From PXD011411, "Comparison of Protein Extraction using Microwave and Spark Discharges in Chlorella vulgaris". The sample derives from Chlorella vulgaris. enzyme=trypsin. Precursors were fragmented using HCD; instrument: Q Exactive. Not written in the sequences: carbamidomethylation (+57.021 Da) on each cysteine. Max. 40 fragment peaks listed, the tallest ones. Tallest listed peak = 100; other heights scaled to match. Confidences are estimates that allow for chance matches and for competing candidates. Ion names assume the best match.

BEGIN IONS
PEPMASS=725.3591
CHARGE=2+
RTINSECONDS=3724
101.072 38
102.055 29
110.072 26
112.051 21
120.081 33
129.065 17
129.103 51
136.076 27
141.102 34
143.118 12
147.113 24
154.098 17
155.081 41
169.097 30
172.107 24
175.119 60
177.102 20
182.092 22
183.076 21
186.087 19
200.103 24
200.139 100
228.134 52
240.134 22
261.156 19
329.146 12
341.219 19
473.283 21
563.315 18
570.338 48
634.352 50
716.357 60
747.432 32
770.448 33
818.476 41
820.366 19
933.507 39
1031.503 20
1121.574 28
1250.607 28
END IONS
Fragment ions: y1+ 175.119, y5+ 563.315, y6+ 634.352, y7+ 747.432, y8+ 818.476, y9+ 933.507, y11+ 1121.574, y12+ 1250.607, b2+ 200.103, b3+ 329.146, b2-H2O+ 182.092, b2-NH3+ 183.076, a1+ 101.072, a2+ 172.107, p-H2O++ 716.357, immonium E 102.055
Proposed peptide: QAESTDAIASSLTR
Probability correct: 0.99
Could also be: none found
PTMs: none
Calculated monoisotopic mass: 1448.7107 Da
Mass error: -4.9 ppm
Matched intensity: 42%
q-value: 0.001
Protein match: peptidylprolyl isomerase (D9Q98_009230, A0A9D4TQE9)
Position in protein: 90-103
Residues the ladder does not order: Q1-A2, S4-T5, S10-T13